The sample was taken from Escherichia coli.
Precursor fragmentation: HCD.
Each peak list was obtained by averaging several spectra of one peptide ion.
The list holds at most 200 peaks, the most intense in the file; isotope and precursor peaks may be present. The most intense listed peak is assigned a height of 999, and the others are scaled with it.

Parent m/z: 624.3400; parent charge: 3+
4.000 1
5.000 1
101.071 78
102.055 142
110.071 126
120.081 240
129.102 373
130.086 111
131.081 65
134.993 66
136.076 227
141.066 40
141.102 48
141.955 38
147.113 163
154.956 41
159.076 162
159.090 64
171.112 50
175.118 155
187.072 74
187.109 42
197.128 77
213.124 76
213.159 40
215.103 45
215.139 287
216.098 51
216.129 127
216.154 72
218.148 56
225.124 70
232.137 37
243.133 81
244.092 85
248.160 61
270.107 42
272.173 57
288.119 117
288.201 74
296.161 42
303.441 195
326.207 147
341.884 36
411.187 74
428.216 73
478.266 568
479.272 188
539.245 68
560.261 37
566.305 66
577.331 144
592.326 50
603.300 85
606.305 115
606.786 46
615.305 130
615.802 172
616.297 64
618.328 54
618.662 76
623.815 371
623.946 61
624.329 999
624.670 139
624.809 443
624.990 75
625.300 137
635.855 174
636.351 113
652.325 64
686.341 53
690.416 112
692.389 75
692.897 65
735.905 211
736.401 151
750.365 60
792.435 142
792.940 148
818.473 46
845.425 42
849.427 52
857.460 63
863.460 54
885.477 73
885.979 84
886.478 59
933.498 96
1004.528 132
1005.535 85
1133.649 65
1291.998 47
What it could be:
* TGELSIHC[Carbamidomethyl]TELRLLTK, 0.99
Chemical formula: C80H139N23O26S
Monoisotopic mass: 1869.9982 Da
Share of listed intensity explained: 28%
Order not fixed by the main ion series: C8-L14
Ions assigned: 102.055 imm. E | 110.071 imm. H | 129.102 y1-H2O | 130.086 y1-NH3 | 131.081 a2 | 141.066 b2-H2O | 147.113 y1 | 159.076 b2 | 248.160 y2 | 270.107 b3-H2O | 288.119 b3 | 411.187 IHC[Carbamidomethyl] internal | 618.328 precursor-H2O+++ | 618.662 precursor-NH3+++ | 635.855 y10++ | 636.351 y10++ isotope | 692.389 y11++ | 692.897 y11++ isotope | 735.905 y12++ | 736.401 y12++ isotope | 792.435 y13++ | 792.940 y13++ isotope | 885.477 y15++ | 885.979 y15++ isotope | 886.478 y15++ 2nd isotope | 1133.649 y9